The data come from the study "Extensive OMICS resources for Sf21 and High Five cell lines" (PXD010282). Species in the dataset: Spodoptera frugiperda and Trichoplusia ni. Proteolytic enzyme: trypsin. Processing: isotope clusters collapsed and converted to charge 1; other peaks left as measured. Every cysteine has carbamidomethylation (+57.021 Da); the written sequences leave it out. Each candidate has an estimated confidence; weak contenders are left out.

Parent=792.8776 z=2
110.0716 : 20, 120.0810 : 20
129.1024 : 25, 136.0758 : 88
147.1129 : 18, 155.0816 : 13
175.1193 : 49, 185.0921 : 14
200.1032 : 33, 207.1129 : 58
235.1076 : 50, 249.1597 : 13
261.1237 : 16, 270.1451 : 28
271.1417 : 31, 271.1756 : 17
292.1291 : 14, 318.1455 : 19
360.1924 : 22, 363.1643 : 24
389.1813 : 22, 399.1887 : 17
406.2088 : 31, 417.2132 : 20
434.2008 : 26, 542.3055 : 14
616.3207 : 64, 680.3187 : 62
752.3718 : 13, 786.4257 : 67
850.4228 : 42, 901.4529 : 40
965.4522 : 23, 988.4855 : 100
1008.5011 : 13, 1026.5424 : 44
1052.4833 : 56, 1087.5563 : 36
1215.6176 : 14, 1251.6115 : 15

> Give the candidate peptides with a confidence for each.
AYAGAVSN[Deamidated]GIPNM[Oxidation]FR, very likely

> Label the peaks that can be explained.
- 120.08: imm. F
- 136.08: imm. Y
- 175.12: y1+
- 200.10: internal-AGA
- 207.11: a2+
- 235.11: b2+
- 292.13: internal-YAG
- 363.16: b4+
- 406.21: a5+
- 434.20: b5+
- 616.32: y5-CH4SO+
- 680.32: y5+
- 786.43: y7-CH4SO+
- 850.42: y7+
- 901.45: y8-CH4SO+
- 965.45: y8+
- 988.49: y9-CH4SO+
- 1052.48: y9+
- 1087.56: y10-CH4SO+
- 1215.62: y12-CH4SO+

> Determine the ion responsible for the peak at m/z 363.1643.
The peak at m/z 363.1643 is the ion b4+, which here means the first 4 residues (AYAG), charge 1+.

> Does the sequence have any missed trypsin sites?
None present.